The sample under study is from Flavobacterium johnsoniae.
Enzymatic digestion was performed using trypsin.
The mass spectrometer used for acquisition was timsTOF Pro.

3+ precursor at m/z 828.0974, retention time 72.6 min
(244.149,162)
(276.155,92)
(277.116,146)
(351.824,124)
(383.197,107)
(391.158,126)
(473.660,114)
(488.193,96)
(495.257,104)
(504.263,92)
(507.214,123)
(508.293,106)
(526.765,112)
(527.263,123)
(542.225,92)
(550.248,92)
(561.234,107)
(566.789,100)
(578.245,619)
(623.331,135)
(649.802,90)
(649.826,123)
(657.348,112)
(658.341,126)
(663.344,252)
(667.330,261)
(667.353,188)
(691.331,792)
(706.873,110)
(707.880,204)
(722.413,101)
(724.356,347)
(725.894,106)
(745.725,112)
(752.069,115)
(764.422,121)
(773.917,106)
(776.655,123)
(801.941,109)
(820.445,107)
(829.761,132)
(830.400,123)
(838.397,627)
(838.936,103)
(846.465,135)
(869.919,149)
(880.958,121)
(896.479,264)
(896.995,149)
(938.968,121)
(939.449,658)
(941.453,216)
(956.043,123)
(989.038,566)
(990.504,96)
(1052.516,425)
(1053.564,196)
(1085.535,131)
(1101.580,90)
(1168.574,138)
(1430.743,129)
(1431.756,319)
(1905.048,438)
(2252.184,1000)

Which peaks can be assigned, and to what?
y2 276.155, y4 504.263, y5 667.330, y6 724.356, y7 838.397, y8 939.449, y9 1052.516, y9^2+ 526.765, y16^2+ 896.479, y17 1905.048, y20 2252.184, b4 507.214, b5 578.245, b6 691.331, b13 1430.743, b21^2+ 1168.574, y12-18^2+ 667.353, y13-17 1431.756, b12-18^2+ 657.348, b13-18^2+ 706.873, a5 550.248, int(EF) 277.116, y9^2+ isotope 527.263

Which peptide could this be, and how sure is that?
TEFEAITNKPISVITNGYDIEK
Posterior probability: 99%

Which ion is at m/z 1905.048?
The peak at m/z 1905.048 belongs to y17, i.e. the last 17 residues (ITNKPISVITNGYDIEK), charge 1+.

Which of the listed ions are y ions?
y2, y4, y5, y6, y7, y8, y9, y16, y17 and y20.

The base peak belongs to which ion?
m/z 2252.184 = y20; the last 20 residues (FEAITNKPISVITNGYDIEK), charge 1+.

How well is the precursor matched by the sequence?
The mass error is +2.6 ppm, as the calculated m/z is 828.0952.